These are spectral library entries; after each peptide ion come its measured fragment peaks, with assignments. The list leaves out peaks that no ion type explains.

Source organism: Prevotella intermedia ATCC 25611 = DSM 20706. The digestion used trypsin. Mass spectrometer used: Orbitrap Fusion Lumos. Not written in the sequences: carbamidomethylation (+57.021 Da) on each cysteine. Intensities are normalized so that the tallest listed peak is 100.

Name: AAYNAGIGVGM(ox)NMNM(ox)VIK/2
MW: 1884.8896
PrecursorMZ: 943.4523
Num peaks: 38
129.102 8 y1-H2O
136.076 62 Imm-Y
147.113 16 y1
243.109 18 NAG internal
260.197 12 y2
306.145 11 b3
349.151 27 AYN internal
359.266 8 y3
361.152 16 NM(ox)V internal
403.162 11 b4-NH3
406.172 7 YNAG internal
420.188 20 b4
442.303 7 y4-CH4SO
474.198 10 b5-NH3
474.236 9 NM(ox)VI internal
491.225 24 b5
506.302 10 y4
520.252 8 a6
531.220 29 b6-NH3
548.247 17 b6
556.346 10 y5-CH4SO
620.344 17 y5
644.305 14 b7-NH3
661.331 8 b7
751.383 9 y6
801.427 9 y7-CH4SO
865.427 14 y7
948.463 8 y8-CH4SO
1005.486 67 y9-CH4SO
1069.485 46 y9
1104.556 16 y10-CH4SO
1161.576 100 y11-CH4SO
1168.553 10 y10
1225.574 58 y11
1274.659 16 y12-CH4SO
1331.681 38 y13-CH4SO
1395.680 19 y13
1402.717 12 y14-CH4SO
Probability correct: 0.99

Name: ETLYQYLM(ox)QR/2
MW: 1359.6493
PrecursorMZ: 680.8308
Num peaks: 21
101.071 10 Imm-Q
136.076 100 Imm-Y
175.119 22 y1
203.103 12 a2
213.087 63 b2-H2O
231.098 23 b2
303.177 12 y2
326.172 57 b3-H2O
344.182 19 b3
386.215 10 y3-CH4SO
450.213 25 y3
499.298 12 y4-CH4SO
563.298 41 y4
662.364 54 y5-CH4SO
726.361 84 y5
790.422 51 y6-CH4SO
837.392 14 y6-NH3
854.420 79 y6
953.485 64 y7-CH4SO
1017.484 59 y7
1066.568 16 y8-CH4SO
Probability correct: 0.99

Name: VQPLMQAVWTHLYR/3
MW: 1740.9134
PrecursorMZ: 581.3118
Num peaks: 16
110.071 27 Imm-H
136.076 31 Imm-Y
175.118 30 y1
211.108 27 b2-NH3
228.134 99 b2
342.185 50 PLM internal
505.605 45 y12 3+
646.341 36 b11 2+
652.831 65 y10 2+
689.375 40 y5
757.902 100 y12 2+
875.457 85 y6
974.518 44 y7
1045.559 87 y8
1173.613 49 y9
1304.636 42 y10
Probability correct: 0.99

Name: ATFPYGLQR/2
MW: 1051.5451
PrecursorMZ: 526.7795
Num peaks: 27
86.096 4 Imm-L/I
101.071 2 Imm-Q
120.080 75 Imm-F
136.075 5 Imm-Y
145.097 6 a2
155.081 7 b2-H2O
173.092 9 b2
175.119 4 y1
217.133 4 FP-CO internal
221.128 4 TF-CO internal
233.128 9 PY-CO internal
245.128 3 FP internal
249.123 2 TF internal
261.123 3 PY internal
286.151 1 y2-NH3
302.150 10 b3-H2O
303.178 2 y2
318.144 1 PYG internal
318.677 1 y5 2+
367.203 52 y6 2+
416.262 1 y3
440.738 12 y7 2+
473.284 20 y4
636.347 29 y5
716.374 4 y6-NH3
733.400 100 y6
880.468 14 y7
Probability correct: 0.99

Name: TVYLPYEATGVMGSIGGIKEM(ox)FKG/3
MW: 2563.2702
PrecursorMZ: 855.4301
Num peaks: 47
136.076 65 Imm-Y
173.128 75 a2
201.123 100 b2
204.134 7 y2
233.128 33 PY-CO internal
249.160 21 YL-CO internal
261.123 26 PY internal
277.155 8 YL internal
351.202 5 y3
364.187 96 b3
390.167 38 PYE internal
449.276 6 a4
461.203 28 PYEA internal
477.272 5 b4
498.239 6 y4
562.252 8 PYEAT internal
619.274 11 PYEATG internal
627.281 7 y5
755.376 12 y6
814.413 8 y16 2+
817.933 5 y17-CH4SO 2+
849.931 9 y17 2+
882.452 7 y18-CH4SO 2+
907.471 7 y8-H2O
914.454 9 y18 2+
914.956 11 y18 2+ isotope
918.504 12 y9-CH4SO
925.481 8 y8
982.502 23 y9
1012.513 24 y20-CH4SO 2+
1035.506 5 y20-H2O 2+
1036.006 8 y20-NH3 2+
1044.511 48 y20 2+
1095.587 7 y10
1101.055 7 y21 2+
1175.643 14 y12-CH4SO
1182.609 10 y11
1239.639 23 y12
1306.681 23 y13-CH4SO
1370.681 28 y13
1405.756 6 y14-CH4SO
1462.768 13 y15-CH4SO
1469.751 6 y14
1526.772 15 y15
1563.820 7 y16-CH4SO
1627.818 12 y16
1698.848 5 y17
Probability correct: 0.99